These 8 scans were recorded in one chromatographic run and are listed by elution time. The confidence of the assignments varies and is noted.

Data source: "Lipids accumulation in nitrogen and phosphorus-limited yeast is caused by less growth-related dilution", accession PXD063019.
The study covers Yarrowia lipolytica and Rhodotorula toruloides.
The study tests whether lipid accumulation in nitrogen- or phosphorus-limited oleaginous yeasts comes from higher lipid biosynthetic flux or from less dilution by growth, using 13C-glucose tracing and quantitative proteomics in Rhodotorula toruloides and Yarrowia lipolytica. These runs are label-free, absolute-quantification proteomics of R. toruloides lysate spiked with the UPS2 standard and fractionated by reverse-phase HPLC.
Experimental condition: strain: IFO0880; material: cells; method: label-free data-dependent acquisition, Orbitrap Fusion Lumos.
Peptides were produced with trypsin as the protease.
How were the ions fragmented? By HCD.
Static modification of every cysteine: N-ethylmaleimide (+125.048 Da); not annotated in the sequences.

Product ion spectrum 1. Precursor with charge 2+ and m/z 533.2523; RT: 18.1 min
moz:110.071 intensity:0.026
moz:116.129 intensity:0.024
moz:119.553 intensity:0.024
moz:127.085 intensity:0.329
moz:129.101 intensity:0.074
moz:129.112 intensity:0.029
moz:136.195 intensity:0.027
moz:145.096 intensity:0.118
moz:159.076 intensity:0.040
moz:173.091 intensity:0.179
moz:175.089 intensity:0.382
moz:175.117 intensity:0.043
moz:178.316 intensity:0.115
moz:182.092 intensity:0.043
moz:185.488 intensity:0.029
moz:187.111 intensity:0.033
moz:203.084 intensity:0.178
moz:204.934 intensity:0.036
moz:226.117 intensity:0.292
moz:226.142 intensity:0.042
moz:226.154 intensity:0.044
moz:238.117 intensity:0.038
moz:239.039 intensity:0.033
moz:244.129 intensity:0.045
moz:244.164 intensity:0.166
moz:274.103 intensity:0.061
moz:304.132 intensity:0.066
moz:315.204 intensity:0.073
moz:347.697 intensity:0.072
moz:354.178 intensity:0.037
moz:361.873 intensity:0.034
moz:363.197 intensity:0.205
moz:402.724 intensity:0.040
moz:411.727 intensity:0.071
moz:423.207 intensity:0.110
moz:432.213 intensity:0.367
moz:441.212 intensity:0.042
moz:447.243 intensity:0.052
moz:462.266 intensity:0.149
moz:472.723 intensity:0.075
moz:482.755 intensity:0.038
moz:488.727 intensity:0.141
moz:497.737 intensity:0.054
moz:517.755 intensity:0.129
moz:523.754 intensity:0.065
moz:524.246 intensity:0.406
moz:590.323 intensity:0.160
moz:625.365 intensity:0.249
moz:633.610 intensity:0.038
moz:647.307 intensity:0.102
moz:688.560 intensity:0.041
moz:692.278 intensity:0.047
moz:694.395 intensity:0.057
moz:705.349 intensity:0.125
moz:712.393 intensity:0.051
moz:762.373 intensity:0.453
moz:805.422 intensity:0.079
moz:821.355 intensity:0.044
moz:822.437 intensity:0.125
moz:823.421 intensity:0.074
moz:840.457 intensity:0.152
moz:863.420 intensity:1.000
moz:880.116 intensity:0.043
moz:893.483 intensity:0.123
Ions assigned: 129.11 (imm(R)), 159.08 (int TG), 175.09 (a_2), 175.12 (y_1), 203.08 (b_2), 274.10 (int TGD), 304.13 (b_3), 363.20 (y_3), 423.21 (y_8-18^2), 432.21 (y_8^2), 462.27 (y_4), 488.73 (y_9-18^2), 497.74 (y_9^2), 524.25 (precursor-18^2), 590.32 (y_5), 705.35 (y_6), 762.37 (y_7), 863.42 (y_8)
Candidate: AMTGDQVSTR (0.99)
Error: -1.9 ppm | Explained intensity: 52% | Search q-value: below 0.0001

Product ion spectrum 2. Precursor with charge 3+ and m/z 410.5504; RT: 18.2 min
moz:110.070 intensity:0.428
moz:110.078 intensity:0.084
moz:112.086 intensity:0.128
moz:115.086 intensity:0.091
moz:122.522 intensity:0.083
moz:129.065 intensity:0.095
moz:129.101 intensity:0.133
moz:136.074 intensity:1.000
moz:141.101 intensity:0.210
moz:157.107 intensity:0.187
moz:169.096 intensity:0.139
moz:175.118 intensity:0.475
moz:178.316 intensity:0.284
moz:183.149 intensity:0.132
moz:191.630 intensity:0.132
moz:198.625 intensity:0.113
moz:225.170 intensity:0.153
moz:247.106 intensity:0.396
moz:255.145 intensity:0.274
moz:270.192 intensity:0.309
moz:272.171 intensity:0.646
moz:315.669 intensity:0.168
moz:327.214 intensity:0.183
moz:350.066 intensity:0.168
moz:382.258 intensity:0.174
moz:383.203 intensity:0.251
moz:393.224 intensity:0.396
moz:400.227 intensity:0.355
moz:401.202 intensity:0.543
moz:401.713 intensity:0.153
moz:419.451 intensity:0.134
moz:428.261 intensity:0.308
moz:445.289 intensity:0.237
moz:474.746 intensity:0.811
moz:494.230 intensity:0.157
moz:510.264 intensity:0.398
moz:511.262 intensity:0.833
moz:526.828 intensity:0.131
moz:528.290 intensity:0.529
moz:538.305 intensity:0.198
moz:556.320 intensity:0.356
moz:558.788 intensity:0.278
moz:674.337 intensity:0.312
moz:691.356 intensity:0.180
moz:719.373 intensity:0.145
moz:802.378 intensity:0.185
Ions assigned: 112.09 (imm(R-17)), 136.07 (imm(Y)), 157.11 (y_1-18), 175.12 (y_1), 255.15 (y_2-17), 270.19 (b_2), 272.17 (y_2), 327.21 (b_3), 383.20 (y_3-17), 400.23 (y_3), 428.26 (b_4), 494.23 (y_4-17), 511.26 (y_4), 538.31 (b_5-18), 556.32 (b_5), 674.34 (y_5), 719.37 (b_6), 802.38 (y_6)
Candidate: RLGTQYQ(-nh3)QPR (0.70)

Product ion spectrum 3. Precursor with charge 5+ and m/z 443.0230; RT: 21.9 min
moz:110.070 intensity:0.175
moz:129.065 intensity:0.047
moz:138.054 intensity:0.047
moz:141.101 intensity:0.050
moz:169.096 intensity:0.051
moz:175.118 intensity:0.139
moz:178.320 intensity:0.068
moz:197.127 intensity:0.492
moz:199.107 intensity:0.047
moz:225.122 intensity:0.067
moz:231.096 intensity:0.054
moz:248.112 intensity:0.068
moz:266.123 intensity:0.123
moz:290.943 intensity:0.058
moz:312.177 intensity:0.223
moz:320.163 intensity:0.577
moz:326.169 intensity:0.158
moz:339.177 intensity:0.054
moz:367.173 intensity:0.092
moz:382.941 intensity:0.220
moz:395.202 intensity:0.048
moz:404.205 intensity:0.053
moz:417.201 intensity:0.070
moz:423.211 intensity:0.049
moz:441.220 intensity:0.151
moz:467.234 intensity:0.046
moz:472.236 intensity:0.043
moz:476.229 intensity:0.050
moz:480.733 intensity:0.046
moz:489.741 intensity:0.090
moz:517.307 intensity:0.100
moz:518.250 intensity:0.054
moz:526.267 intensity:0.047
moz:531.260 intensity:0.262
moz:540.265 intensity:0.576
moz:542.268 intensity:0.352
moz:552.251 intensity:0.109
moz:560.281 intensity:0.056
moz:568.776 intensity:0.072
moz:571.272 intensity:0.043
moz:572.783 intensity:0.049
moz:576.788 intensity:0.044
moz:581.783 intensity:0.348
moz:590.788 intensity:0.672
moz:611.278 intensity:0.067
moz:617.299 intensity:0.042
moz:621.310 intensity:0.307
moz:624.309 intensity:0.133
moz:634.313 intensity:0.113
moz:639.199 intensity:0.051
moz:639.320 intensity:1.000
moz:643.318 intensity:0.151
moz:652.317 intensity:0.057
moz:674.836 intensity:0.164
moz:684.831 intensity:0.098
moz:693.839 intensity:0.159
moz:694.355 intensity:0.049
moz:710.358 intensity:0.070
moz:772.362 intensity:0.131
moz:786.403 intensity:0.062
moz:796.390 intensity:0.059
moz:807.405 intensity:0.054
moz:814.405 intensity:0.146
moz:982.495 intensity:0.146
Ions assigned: 110.07 (imm(H)), 129.07 (int GA), 141.10 (int PA-28), 169.10 (int PA), 175.12 (y_1), 197.13 (a_2), 199.11 (int TP), 225.12 (b_2), 231.10 (int TE), 266.12 (int GAH), 312.18 (y_2), 320.16 (y_5^2), 326.17 (b_3), 367.17 (int TGAH), 404.21 (y_7^2), 423.21 (y_3-18), 441.22 (y_3), 489.74 (y_9-17^2), 540.27 (y_10-17^2), 542.27 (y_4), 571.27 (int PSTSTP), 621.31 (y_5-18), 639.32 (y_5), 643.32 (b_13-18^2), 652.32 (b_13^2), 693.84 (b_14-18^2), 710.36 (y_6), 807.41 (y_7)
Candidate: (pyro)-ELTGAHPSRPSTSTPAPTEHR (0.65)

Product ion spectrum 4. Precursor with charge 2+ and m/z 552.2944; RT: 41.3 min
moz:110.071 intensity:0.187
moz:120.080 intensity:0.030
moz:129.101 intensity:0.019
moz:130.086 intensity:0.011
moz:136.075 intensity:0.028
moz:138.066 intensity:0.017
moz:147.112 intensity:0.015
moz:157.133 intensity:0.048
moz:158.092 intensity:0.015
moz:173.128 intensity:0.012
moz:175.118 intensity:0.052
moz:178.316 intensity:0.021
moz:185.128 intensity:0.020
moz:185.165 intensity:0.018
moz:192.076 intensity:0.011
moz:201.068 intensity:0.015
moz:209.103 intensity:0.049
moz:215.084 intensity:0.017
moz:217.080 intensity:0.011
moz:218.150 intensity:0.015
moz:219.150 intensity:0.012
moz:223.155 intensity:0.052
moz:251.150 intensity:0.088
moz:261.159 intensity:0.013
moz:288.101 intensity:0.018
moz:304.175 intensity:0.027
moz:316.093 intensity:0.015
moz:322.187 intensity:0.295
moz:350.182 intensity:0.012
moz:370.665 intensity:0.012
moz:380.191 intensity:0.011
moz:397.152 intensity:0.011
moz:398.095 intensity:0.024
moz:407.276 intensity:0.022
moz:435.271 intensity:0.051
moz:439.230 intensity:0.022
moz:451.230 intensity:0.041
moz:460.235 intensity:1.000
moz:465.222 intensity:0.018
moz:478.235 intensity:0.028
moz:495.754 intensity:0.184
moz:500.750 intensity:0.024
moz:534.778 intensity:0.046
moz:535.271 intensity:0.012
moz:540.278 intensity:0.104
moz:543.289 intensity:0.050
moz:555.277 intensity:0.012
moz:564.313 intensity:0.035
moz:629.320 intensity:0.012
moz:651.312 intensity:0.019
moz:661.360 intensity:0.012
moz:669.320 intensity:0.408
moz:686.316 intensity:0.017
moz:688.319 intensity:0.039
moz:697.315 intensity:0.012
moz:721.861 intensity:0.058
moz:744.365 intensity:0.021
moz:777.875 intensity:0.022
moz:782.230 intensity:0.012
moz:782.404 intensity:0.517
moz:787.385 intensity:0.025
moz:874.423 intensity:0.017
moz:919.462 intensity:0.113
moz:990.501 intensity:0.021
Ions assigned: 110.07 (imm(H)), 136.08 (imm(Y)), 157.13 (a_2), 158.09 (y_1-17), 175.12 (y_1), 185.13 (b_2), 209.10 (int AH), 223.16 (int HL-28), 251.15 (int HL), 304.18 (b_3-18), 322.19 (b_3), 380.19 (int HLE), 407.28 (a_4), 435.27 (b_4), 439.23 (y_3), 451.23 (y_7-18^2), 460.24 (y_7^2), 495.75 (y_8^2), 540.28 (y_4), 543.29 (precursor-18^2), 564.31 (b_5), 651.31 (y_5-18), 669.32 (y_5), 782.40 (y_6), 919.46 (y_7), 990.50 (y_8)
Candidate: LAHLETYTR (0.99)
Error: -2.6 ppm | Explained intensity: 83% | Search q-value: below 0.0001

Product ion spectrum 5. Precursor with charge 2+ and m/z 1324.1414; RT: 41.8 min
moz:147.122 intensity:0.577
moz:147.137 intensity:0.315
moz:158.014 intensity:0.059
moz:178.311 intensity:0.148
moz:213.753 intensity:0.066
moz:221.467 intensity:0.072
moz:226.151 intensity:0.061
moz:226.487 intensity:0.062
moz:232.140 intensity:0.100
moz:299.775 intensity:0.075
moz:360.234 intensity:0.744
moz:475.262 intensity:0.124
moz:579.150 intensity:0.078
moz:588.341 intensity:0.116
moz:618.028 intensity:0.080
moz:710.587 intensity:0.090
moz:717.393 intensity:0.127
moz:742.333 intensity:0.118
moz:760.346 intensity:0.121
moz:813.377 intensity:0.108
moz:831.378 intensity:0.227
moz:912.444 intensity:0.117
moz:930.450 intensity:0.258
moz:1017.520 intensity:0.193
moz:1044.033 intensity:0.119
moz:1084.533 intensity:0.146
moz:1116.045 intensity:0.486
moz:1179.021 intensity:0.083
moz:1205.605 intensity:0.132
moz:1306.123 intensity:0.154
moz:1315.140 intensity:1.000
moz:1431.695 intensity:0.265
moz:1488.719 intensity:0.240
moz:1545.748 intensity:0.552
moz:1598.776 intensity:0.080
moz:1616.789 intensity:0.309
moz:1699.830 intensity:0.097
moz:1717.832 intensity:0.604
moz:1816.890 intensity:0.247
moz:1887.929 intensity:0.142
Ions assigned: 360.23 (y_3), 475.26 (y_4), 588.34 (y_5), 717.39 (y_6), 742.33 (b_8-18), 760.35 (b_8), 813.38 (b_9-18), 831.38 (b_9), 912.44 (b_10-18), 930.45 (b_10), 1017.52 (y_10), 1044.03 (y_22^2), 1084.53 (b_12-18), 1116.05 (y_24^2), 1205.61 (y_12), 1315.14 (precursor-18^2), 1431.70 (y_14), 1488.72 (y_15), 1545.75 (y_16), 1598.78 (y_17-18), 1616.79 (y_17), 1699.83 (y_18-18), 1717.83 (y_18), 1816.89 (y_19), 1887.93 (y_20)
Candidate: SSIEGSQAAVTAGGPESTGSGVEIDGRK (0.99)
Error: -1.9 ppm | Explained intensity: 77% | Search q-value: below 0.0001

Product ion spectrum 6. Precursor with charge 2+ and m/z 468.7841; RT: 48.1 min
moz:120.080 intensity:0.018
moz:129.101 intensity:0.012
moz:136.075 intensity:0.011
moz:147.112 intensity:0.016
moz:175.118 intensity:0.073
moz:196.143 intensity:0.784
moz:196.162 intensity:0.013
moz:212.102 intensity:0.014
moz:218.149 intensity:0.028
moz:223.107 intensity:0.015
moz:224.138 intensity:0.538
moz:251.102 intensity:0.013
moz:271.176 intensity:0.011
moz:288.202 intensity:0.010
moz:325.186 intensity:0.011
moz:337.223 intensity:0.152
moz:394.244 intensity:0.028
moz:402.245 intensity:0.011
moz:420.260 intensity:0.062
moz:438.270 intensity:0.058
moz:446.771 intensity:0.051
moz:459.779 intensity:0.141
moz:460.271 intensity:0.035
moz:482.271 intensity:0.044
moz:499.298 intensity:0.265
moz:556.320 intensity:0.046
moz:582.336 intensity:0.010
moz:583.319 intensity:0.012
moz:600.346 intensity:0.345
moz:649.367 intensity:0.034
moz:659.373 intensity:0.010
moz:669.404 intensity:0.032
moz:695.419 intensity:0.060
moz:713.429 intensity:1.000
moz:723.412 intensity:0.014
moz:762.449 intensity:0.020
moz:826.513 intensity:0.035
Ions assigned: no assignments
Candidate: unidentified

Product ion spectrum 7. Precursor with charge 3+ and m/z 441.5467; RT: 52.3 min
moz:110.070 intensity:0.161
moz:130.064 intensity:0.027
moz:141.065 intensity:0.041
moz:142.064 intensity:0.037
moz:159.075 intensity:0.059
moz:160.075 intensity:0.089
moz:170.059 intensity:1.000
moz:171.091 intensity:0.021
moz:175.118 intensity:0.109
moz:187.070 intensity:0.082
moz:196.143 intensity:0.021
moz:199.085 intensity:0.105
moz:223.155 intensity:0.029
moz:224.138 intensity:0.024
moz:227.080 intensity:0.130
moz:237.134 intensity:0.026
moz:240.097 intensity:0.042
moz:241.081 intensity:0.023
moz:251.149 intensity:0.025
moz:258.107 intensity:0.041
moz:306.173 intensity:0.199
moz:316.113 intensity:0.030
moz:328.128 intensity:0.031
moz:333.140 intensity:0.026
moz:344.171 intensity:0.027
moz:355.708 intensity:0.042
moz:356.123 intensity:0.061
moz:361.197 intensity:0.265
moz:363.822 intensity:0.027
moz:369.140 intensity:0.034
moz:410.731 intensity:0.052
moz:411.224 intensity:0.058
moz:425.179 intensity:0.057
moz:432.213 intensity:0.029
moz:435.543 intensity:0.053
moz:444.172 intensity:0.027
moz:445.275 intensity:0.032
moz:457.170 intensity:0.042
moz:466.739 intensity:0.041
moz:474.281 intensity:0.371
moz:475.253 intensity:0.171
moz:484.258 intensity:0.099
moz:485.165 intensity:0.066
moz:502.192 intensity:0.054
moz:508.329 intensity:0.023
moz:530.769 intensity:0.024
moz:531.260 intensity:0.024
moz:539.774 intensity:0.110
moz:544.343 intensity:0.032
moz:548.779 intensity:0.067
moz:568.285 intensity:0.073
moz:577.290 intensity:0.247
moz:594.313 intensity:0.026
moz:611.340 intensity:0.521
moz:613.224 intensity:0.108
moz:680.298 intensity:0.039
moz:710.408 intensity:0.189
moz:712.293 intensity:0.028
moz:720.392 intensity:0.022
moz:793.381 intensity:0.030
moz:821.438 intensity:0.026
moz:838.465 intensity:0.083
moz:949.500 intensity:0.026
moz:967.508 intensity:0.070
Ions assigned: no assignments
Candidate: unassigned

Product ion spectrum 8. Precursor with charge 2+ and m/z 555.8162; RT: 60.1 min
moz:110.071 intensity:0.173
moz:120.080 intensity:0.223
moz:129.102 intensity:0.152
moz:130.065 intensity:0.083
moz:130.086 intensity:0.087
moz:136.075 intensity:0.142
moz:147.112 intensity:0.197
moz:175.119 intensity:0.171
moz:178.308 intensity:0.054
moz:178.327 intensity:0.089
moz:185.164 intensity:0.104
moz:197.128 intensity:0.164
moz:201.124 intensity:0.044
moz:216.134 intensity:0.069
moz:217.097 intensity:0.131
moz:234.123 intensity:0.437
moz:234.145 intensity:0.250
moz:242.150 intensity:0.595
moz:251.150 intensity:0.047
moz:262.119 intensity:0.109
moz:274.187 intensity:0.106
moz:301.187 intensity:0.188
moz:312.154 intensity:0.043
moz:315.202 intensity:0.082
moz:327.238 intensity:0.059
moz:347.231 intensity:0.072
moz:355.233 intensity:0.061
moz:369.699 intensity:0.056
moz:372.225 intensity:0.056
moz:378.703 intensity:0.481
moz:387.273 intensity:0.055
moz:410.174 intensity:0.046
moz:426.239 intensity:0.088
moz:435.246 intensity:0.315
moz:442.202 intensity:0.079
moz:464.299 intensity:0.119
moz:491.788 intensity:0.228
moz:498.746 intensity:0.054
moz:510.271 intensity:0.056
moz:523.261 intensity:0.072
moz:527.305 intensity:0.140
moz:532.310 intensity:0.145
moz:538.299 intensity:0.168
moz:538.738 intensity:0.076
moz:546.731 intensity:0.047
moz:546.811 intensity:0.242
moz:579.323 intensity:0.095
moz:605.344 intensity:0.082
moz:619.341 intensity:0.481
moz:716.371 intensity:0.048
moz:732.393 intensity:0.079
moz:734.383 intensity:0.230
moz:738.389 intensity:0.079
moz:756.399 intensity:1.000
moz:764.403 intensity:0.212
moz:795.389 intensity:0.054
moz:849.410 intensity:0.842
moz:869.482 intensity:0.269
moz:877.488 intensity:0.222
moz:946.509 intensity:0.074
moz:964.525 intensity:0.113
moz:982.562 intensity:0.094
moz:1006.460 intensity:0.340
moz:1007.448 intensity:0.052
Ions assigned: 110.07 (imm(H)), 129.10 (y_1-18), 130.09 (y_1-17), 147.11 (y_1), 201.12 (int IS), 216.13 (y_2-18), 234.15 (y_2), 242.15 (b_3), 251.15 (int LH), 327.24 (a_4), 347.23 (y_3), 355.23 (b_4), 369.70 (y_7-18^2), 378.70 (y_7^2), 426.24 (y_8-18^2), 435.25 (y_8^2), 491.79 (y_9^2), 527.31 (y_10^2), 532.31 (y_5), 546.81 (precursor-18^2), 579.32 (b_6), 619.34 (y_6), 738.39 (y_7-18), 756.40 (y_7), 764.40 (b_8), 869.48 (y_8), 877.49 (b_9), 946.51 (b_10-18), 964.53 (b_10), 982.56 (y_9)
Candidate: GALLHSGQISK (0.99)
Error: -1.3 ppm | Explained intensity: 57% | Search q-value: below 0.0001